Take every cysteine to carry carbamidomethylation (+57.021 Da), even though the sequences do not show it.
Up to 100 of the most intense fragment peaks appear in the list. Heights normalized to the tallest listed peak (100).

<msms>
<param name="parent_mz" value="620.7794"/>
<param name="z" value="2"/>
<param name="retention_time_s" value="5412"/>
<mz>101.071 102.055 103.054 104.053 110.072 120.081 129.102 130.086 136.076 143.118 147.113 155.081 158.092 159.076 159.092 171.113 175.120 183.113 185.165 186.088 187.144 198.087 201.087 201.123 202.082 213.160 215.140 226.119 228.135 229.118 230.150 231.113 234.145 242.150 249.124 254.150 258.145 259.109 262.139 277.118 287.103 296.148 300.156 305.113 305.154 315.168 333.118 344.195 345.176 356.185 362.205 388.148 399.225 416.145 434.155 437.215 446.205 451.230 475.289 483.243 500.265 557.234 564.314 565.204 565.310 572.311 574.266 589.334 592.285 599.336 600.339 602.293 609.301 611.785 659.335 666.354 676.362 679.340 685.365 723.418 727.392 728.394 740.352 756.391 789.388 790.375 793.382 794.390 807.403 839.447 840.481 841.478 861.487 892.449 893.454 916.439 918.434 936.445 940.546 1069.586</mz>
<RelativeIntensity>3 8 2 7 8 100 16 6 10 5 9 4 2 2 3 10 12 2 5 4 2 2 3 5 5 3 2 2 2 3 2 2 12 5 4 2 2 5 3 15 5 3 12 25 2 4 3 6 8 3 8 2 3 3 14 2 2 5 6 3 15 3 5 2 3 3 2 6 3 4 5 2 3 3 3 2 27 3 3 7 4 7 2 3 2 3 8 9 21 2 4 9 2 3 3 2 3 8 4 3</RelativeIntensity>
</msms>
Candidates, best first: {"(fo)-EFEMSNLQSK": "85%", "something unlisted": "15%"}
Calculated monoisotopic mass: 1239.5442 Da | Bond coverage: 8 of 9 | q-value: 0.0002
Fragment annotation:
101.071,imm(Q)
102.055,imm(E)
104.053,imm(M)
120.081,imm(F)
129.102,y_1-H2O
130.086,y_1-NH3
147.113,y_1
202.082,int(SN)
228.135,int(NL)
234.145,y_2
242.150,int(LQ)
277.118,a_2
287.103,b_2-H2O
305.113,b_2
315.168,int(SNL)
344.195,y_3-H2O
345.176,y_3-NH3
362.205,y_3
416.145,b_3-H2O
434.155,b_3
446.205,int(MSNL)
475.289,y_4
589.334,y_5
659.335,y_6-NH3
676.362,y_6
789.388,y_7-H2O
790.375,y_7-NH3
807.403,y_7
918.434,y_8-H2O
936.445,y_8

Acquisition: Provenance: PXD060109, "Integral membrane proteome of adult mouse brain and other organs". Sample origin: Mus musculus. Experimental condition: genotype: wild type; material: skeletal muscle; extract: integral membrane fraction (carbonate-extracted); time: adult. The peptides result from digestion with trypsin.